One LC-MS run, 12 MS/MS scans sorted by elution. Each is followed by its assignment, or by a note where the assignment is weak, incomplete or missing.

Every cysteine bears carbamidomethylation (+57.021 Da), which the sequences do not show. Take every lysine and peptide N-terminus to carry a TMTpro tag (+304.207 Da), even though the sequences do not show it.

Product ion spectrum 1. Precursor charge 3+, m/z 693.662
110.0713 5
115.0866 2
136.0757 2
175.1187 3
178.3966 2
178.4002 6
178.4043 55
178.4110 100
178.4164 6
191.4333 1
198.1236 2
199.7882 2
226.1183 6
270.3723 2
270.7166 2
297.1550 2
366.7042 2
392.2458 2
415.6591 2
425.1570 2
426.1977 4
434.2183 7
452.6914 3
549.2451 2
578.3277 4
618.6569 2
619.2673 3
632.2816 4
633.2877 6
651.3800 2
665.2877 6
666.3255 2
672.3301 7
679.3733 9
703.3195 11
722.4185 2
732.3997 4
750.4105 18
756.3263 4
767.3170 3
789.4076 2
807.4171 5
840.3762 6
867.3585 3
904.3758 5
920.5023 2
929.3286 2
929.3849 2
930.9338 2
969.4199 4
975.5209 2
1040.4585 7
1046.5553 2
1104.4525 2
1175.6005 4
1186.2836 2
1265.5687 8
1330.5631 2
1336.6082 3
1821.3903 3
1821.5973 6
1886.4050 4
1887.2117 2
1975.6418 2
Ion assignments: 175.12 [y1], 434.22 [y3], 549.25 [y4], 767.32 [y6], 904.38 [y7], 452.69 [y7^2+], 1104.45 [y9], 665.29 [y11^2+], 392.25 [b1], 578.33 [b2], 679.37 [b3], 750.41 [b4], 975.52 [b6], 1046.56 [b7], 1175.60 [b8], 632.28 [y5-CH4SO], 703.32 [y6-CH4SO], 840.38 [y7-CH4SO], 969.42 [y8-CH4SO], 1040.46 [y9-CH4SO], 1265.57 [y11-CH4SO], 633.29 [y11-CH4SO^2+], 1336.61 [y12-CH4SO], 732.40 [b4-H2O], 651.38 [a3], 722.42 [a4], 672.33 [precursor-CH4SO^3+], 297.16 [internal APQ], 426.20 [internal PQAE], 110.07 [immonium H]
Possible sequences:
#1 SWTAPQAEHAM(+15.99)DCVR [0.99]
Mods: oxidation on M11
Order not shown by the fragments: P5-Q6, A10-M11, C13-V14

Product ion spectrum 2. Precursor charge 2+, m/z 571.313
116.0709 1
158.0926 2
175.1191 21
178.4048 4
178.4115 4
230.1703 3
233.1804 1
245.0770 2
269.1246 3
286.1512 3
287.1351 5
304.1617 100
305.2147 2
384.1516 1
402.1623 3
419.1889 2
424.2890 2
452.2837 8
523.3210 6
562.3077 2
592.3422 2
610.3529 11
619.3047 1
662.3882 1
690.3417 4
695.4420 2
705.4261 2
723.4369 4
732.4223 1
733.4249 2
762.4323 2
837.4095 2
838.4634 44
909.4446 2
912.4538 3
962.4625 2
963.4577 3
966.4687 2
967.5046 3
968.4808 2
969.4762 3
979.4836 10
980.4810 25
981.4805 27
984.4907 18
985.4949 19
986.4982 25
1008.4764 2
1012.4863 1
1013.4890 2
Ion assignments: 175.12 [y1], 304.16 [y2], 419.19 [y3], 619.30 [y5], 690.34 [y6], 452.28 [b1], 523.32 [b2], 610.35 [b3], 723.44 [b4], 838.46 [b5], 967.50 [b6], 158.09 [y1-NH3], 286.15 [y2-H2O], 287.14 [y2-NH3], 402.16 [y3-NH3], 592.34 [b3-H2O], 705.43 [b4-H2O], 424.29 [a1], 695.44 [a4], 562.31 [precursor-H2O^2+], 245.08 [internal DE], 305.21 [cleaved tag]
Possible sequences:
#1 FASIDER [0.99]
Mods: only the fixed ones
Order not shown by the fragments: none

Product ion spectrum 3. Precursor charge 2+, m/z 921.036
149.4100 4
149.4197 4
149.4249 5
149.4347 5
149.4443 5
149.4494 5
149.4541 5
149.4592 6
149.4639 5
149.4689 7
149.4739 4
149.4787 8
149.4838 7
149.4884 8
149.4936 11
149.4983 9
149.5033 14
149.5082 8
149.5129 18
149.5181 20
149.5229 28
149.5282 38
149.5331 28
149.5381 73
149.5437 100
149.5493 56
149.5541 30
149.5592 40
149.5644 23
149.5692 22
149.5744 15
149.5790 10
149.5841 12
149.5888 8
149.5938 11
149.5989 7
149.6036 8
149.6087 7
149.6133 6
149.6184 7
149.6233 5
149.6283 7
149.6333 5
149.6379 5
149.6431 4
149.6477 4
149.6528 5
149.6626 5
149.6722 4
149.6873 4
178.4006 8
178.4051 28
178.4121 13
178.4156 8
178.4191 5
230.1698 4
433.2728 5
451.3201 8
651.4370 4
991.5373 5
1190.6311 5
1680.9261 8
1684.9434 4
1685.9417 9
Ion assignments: no ion series assigned
Possible sequences: no reliable match

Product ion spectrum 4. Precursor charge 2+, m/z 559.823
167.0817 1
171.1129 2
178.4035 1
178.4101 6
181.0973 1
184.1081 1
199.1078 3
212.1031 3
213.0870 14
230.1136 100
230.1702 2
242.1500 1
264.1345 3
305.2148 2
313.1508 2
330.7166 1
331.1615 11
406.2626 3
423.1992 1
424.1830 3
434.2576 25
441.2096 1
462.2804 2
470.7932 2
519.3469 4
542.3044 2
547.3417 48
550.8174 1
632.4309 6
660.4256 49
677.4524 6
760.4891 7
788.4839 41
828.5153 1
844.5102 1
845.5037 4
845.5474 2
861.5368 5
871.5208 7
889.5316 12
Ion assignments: 230.11 [y2], 331.16 [y3], 434.26 [b1], 547.34 [b2], 660.43 [b3], 788.48 [b4], 889.53 [b5], 212.10 [y2-H2O], 213.09 [y2-NH3], 313.15 [y3-H2O], 441.21 [y4-H2O], 871.52 [b5-H2O], 406.26 [a1], 519.35 [a2], 632.43 [a3], 760.49 [a4], 861.54 [a5], 550.82 [precursor-H2O^2+], 171.11 [internal TP-CO], 181.10 [internal TP-H2O], 199.11 [internal TP], 242.15 [internal LQ], 305.21 [cleaved tag]
Possible sequences:
#1 ELLQTPN [0.95]
Mods: only the fixed ones
Order not shown by the fragments: P6-N7

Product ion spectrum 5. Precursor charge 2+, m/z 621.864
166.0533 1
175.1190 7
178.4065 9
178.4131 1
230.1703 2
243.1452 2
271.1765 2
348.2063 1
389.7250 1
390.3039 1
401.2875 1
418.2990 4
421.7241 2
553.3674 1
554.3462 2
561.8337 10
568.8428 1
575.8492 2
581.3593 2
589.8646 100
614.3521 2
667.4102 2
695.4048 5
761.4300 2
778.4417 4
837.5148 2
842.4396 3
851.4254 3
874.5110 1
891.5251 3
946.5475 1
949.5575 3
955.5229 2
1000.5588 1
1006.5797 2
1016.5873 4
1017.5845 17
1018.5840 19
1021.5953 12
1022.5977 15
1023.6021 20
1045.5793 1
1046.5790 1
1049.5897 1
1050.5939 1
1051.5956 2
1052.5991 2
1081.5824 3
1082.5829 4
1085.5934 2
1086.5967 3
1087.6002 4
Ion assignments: 175.12 [y1], 401.29 [y3], 418.30 [b1], 581.36 [b2], 695.40 [b3], 842.44 [b4], 955.52 [b5], 271.18 [y2-NH3], 761.43 [y6-CH4SO], 778.44 [b4-CH4SO], 891.53 [b5-CH4SO], 1050.59 [b6-H2O], 390.30 [a1], 553.37 [a2], 667.41 [a3], 589.86 [precursor-CH4SO^2+], 1051.60 [b6-H2O M+1], 1052.60 [b6-H2O M+2]
Possible sequences:
#1 LYNM(+15.99)IIR [0.85]
Mods: oxidation on M4
Order not shown by the fragments: none

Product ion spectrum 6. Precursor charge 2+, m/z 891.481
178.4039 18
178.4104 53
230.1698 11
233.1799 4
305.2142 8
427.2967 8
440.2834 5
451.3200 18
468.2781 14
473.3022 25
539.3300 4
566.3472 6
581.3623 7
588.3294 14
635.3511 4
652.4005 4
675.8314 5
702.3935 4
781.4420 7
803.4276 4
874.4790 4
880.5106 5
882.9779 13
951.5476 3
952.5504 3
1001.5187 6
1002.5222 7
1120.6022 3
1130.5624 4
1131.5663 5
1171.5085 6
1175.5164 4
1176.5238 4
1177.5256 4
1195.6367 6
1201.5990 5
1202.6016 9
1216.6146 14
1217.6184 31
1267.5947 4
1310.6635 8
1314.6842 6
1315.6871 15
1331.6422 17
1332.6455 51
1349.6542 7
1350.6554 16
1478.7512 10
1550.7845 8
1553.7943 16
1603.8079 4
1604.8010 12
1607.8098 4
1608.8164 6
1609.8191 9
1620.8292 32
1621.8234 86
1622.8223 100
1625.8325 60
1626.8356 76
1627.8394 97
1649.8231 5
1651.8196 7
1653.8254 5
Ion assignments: 451.32 [y1], 566.35 [y2], 1001.52 [y7], 1130.56 [y8], 1201.60 [y9], 1314.68 [y10], 468.28 [b1], 581.36 [b2], 652.40 [b3], 781.44 [b4], 880.51 [b5], 951.55 [b6], 1216.61 [b9], 1331.64 [b10], 440.28 [a1], 305.21 [cleaved tag], 952.55 [b6 M+1], 1002.52 [y7 M+1], 1131.57 [y8 M+1]
Possible sequences:
#1 YLAEVAAGDDK with a sodium ion in place of a proton (+21.982 Da) (unlocalised) [0.40]

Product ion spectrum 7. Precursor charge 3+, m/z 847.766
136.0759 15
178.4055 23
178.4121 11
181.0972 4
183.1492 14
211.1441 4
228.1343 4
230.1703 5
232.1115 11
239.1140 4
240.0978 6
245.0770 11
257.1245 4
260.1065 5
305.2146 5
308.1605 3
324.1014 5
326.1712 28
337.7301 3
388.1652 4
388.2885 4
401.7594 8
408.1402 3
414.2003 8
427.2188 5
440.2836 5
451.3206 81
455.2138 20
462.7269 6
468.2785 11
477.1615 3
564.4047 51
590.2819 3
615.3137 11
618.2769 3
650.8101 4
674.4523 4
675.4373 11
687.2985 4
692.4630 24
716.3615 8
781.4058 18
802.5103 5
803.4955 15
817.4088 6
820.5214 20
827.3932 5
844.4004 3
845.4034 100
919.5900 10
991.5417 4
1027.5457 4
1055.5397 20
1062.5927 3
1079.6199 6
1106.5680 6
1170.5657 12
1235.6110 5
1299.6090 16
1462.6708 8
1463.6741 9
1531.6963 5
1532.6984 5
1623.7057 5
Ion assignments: 451.32 [y1], 564.40 [y2], 692.46 [y3], 820.52 [y4], 919.59 [y5], 1079.62 [y6], 468.28 [b1], 615.31 [b2], 716.36 [b3], 845.40 [b4], 1055.54 [b6], 1170.57 [b7], 1299.61 [b8], 1462.67 [b9], 674.45 [y3-H2O], 675.44 [y3-NH3], 802.51 [y4-H2O], 803.50 [y4-NH3], 1062.59 [y6-NH3], 781.41 [b4-CH4SO], 827.39 [b4-H2O], 991.54 [b6-CH4SO], 1106.57 [b7-CH4SO], 1235.61 [b8-CH4SO], 440.28 [a1], 817.41 [a4], 1027.55 [a6], 183.15 [internal PI-CO], 211.14 [internal PI], 228.13 [internal VQ], 232.11 [internal CV-CO], 245.08 [internal DE], 257.12 [internal QQ], 260.11 [internal CV], 324.10 [internal YC], 326.17 [internal PID], 388.17 [internal CVQ], 408.14 [internal DEY], 455.21 [internal EPID], 618.28 [internal PIDEY], 136.08 [immonium Y], 305.21 [cleaved tag], 1463.67 [b9 M+1]
Possible sequences:
#1 YM(+15.99)TEPIDEYCVQQLK [0.99]
Mods: oxidation on M2
Order not shown by the fragments: P5-I6

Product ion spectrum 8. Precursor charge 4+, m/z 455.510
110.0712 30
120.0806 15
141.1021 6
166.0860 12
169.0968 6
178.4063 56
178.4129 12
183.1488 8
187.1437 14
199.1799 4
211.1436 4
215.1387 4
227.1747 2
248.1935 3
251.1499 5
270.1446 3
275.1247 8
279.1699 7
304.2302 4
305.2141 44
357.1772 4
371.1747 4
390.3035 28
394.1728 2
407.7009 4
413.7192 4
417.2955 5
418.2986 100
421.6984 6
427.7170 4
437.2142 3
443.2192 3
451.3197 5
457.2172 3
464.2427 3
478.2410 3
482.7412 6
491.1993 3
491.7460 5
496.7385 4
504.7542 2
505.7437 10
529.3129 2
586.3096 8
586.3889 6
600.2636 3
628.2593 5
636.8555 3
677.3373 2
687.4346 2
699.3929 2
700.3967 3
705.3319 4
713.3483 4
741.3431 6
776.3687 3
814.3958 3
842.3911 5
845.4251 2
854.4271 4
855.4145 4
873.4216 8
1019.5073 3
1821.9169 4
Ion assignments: 166.09 [y1], 279.17 [y2], 529.31 [y4], 1019.51 [y8], 418.30 [b1], 586.39 [b3], 687.43 [b4], 636.86 [b9-H2O^2+], 390.30 [a1], 270.14 [internal PAT], 491.20 [internal TDHH], 110.07 [immonium H], 120.08 [immonium F], 305.21 [cleaved tag]
Possible sequences:
#1 LPATLTDHHHLLF [0.99]
Mods: only the fixed ones
Order not shown by the fragments: P2-A3, T6-H9, H10-L11

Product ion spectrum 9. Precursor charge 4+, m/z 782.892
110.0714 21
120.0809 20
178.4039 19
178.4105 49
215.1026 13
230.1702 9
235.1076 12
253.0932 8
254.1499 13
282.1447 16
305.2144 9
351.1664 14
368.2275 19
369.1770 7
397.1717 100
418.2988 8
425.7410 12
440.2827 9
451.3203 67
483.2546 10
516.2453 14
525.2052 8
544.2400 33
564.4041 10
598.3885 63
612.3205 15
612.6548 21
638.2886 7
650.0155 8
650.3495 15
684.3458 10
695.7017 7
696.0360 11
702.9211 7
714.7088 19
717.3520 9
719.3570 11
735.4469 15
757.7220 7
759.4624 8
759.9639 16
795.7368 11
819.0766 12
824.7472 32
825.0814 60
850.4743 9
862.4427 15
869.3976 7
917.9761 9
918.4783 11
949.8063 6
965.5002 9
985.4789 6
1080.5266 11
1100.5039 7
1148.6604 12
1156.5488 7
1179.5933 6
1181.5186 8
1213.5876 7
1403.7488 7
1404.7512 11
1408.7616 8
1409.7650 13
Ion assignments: 451.32 [y1], 598.39 [y2], 735.45 [y3], 368.23 [y3^2+], 850.47 [y4], 425.74 [y4^2+], 965.50 [y5], 483.25 [y5^2+], 1080.53 [y6], 1179.59 [y7], 684.35 [y9^2+], 110.07 [immonium H], 120.08 [immonium F], 305.21 [cleaved tag]
Possible sequences:
#1 QAVDFLSN(-17.03)EGHIYSTVDDDHFK [0.25]
#2 Q(-17.03)AVDFLSNEGHIYSTVDDDHFK [0.05]
Localization is not certain.

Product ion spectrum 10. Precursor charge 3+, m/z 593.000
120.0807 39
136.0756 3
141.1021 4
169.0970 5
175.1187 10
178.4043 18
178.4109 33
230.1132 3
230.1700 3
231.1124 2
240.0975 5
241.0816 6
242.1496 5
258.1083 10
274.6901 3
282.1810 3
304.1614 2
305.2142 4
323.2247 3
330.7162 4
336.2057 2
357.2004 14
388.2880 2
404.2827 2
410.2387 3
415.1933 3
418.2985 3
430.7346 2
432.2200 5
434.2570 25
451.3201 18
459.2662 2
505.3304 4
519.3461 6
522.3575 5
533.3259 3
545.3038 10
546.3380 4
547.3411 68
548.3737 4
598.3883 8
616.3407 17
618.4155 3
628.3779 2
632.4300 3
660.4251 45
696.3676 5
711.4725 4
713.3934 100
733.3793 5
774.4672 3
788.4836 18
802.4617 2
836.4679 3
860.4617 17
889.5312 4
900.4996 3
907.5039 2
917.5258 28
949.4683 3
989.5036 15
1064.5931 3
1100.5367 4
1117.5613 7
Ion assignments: 175.12 [y1], 304.16 [y2], 432.22 [y3], 545.30 [y4], 616.34 [y5], 713.39 [y6], 357.20 [y6^2+], 860.46 [y7], 430.73 [y7^2+], 989.50 [y8], 1117.56 [y9], 434.26 [b1], 547.34 [b2], 660.43 [b3], 788.48 [b4], 917.53 [b5], 1064.59 [b6], 415.19 [y3-NH3], 696.37 [y6-NH3], 1100.54 [y9-NH3], 900.50 [b5-NH3], 519.35 [a2], 632.43 [a3], 889.53 [a5], 141.10 [internal PA-CO], 169.10 [internal PA], 230.11 [internal QE-CO], 240.10 [internal QE-H2O], 242.15 [internal IQ], 258.11 [internal QE], 282.18 [internal PAL], 410.24 [internal PALQ], 120.08 [immonium F], 305.21 [cleaved tag]
Possible sequences:
#1 EIIQEFPALQER [0.99]
Mods: only the fixed ones
Order not shown by the fragments: none

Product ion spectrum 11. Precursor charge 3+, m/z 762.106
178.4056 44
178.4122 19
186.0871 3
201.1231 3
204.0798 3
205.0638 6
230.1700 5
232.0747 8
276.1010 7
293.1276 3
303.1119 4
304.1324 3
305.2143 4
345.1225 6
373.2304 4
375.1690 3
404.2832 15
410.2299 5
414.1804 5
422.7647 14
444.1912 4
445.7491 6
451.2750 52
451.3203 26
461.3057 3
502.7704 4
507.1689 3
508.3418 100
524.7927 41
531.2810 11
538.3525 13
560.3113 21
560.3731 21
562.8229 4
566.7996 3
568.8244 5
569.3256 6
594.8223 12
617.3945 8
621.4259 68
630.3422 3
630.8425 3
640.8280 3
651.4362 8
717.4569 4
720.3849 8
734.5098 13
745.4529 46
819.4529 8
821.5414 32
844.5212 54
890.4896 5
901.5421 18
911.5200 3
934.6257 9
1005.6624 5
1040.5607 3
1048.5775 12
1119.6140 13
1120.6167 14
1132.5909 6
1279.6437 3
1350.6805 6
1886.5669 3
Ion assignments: 451.32 [y1], 508.34 [y2], 621.43 [y3], 734.51 [y4], 821.54 [y5], 934.63 [y6], 1005.66 [y7], 404.28 [b1], 461.31 [b2], 560.37 [b3], 617.39 [b4], 745.45 [b5], 844.52 [b6], 901.54 [b7], 1048.58 [b8], 1119.61 [b9], 1279.64 [b10], 1350.68 [b11], 717.46 [a5], 186.09 [internal GQ], 201.12 [internal IS], 204.08 [internal AC-CO], 205.06 [internal GM(+15.99)], 232.07 [internal AC], 276.10 [internal GM(+15.99)A], 303.11 [internal ACA], 304.13 [internal VGM(+15.99)], 375.17 [internal VGM(+15.99)A], 305.21 [cleaved tag], 1120.62 [b9 M+1]
Possible sequences:
#1 VGVGQVGM(+15.99)ACAISILGK [0.99]
Mods: oxidation on M8
Order not shown by the fragments: none

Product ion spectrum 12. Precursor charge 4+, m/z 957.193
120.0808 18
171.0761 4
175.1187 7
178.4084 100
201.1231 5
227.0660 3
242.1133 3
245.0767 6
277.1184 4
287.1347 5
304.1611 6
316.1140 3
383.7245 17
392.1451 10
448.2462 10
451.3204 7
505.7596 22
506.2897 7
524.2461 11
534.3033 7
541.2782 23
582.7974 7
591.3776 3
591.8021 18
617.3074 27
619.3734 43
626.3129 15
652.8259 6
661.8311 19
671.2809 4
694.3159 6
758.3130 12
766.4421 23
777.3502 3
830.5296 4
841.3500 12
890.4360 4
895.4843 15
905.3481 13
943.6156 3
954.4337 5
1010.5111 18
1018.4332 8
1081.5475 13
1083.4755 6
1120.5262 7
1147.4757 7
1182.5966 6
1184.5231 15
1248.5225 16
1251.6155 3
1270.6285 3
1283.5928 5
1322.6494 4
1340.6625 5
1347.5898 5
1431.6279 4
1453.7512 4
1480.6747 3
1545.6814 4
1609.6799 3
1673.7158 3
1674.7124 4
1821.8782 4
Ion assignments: 175.12 [y1], 304.16 [y2], 524.25 [y4], 905.35 [y7], 1018.43 [y8], 1147.48 [y9], 1248.52 [y10], 1347.59 [y11], 506.29 [b2], 619.37 [b3], 766.44 [b4], 895.48 [b5], 1010.51 [b6], 1081.55 [b7], 1182.60 [b8], 1340.66 [b10], 1453.75 [b11], 287.13 [y2-NH3], 1673.72 [y14-CH4SO], 1251.62 [b9-H2O], 1322.65 [b10-H2O], 591.38 [a3], 316.11 [internal EDA], 392.15 [internal FED], 120.08 [immonium F], 1674.71 [y14-CH4SO M+1]
Possible sequences:
#1 SNLFEDATSALVTGQSYENM(+15.99)VTEIMSM(+31.99)GYER [0.60]
#2 SNLFEDATSALVTGQSYENM(+15.99)VTEIM(+31.99)SMGYER [0.30]
Localization is not certain.

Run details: The sample material stems from Homo sapiens. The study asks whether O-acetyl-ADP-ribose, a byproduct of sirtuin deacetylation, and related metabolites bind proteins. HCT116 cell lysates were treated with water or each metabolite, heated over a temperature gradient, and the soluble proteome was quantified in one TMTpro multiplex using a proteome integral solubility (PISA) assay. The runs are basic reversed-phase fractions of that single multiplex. Recorded for this sample: strain: HCT116; material: cell lysate; extract: soluble fraction after 48-58 °C heat gradient; multiplexed treatments: water control, O-acetyl-ADP-ribose, ADP-ribose, nicotinamide, NAD, AMP (1 mM each). For digestion, trypsin was used. MS2 spectra: HCD, acquired on Orbitrap Fusion Lumos.